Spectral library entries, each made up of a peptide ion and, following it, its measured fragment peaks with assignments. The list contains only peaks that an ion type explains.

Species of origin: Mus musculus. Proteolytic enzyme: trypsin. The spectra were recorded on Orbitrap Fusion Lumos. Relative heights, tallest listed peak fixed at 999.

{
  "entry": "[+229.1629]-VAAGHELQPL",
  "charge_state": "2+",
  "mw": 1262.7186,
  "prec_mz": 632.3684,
  "msms": [[132.10, 60, "y(1)"], [229.16, 451, "y(2)"], [230.17, 203, "whole tag"], [242.15, 21, "internal LQ"], [267.11, 28, "internal HE"], [301.24, 60, "a(1)"], [324.13, 23, "internal GHE"], [329.24, 110, "b(1)"], [333.20, 910, "b(5)^2"], [339.20, 92, "y(3)-H2O"], [388.72, 38, "b(6)-H2O^2"], [397.72, 876, "b(6)^2"], [400.28, 134, "b(2)"], [443.32, 23, "a(3)"], [454.26, 96, "b(7)^2"], [471.31, 173, "b(3)"], [528.34, 999, "b(4)"], [637.40, 153, "a(5)"], [665.39, 259, "b(5)"], [766.44, 80, "a(6)"], [794.44, 264, "b(6)"], [879.53, 27, "a(7)"], [907.52, 59, "b(7)"], [1035.58, 20, "b(8)"]]
}
Probability: 99%

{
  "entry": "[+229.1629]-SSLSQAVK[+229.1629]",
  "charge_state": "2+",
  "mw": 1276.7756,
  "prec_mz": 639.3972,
  "msms": [[230.17, 999, "whole tag"], [289.21, 58, "a(1)"], [317.20, 165, "b(1)"], [376.24, 65, "a(2)"], [376.28, 459, "y(1)"], [404.23, 156, "b(2)"], [475.34, 147, "y(2)"], [489.32, 81, "a(3)"], [517.32, 162, "b(3)"], [546.38, 130, "y(3)"], [604.35, 105, "b(4)"], [630.39, 54, "prec-H2O^2"], [674.44, 94, "y(4)"], [704.42, 66, "a(5)"], [732.41, 194, "b(5)"], [761.47, 199, "y(5)"], [775.45, 50, "a(6)"], [803.45, 221, "b(6)"], [874.56, 35, "y(6)"], [902.52, 102, "b(7)"], [961.59, 80, "y(7)"]]
}
Probability: 99%

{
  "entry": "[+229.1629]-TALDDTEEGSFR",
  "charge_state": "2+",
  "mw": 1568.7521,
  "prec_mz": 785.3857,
  "msms": [[120.08, 238, "F immonium"], [158.09, 277, "y(1)-NH3"], [175.12, 997, "y(1)"], [230.17, 999, "whole tag"], [303.22, 146, "a(1)"], [305.16, 149, "y(2)-NH3"], [331.22, 321, "b(1)"], [374.26, 110, "a(2)"], [402.26, 282, "b(2)"], [466.24, 256, "y(4)"], [515.34, 237, "b(3)"], [595.28, 219, "y(5)"], [630.37, 276, "b(4)"], [745.39, 406, "b(5)"], [825.37, 525, "y(7)"], [846.44, 185, "b(6)"], [940.40, 284, "y(8)"], [1239.55, 260, "y(11)"]]
}
Probability: 99%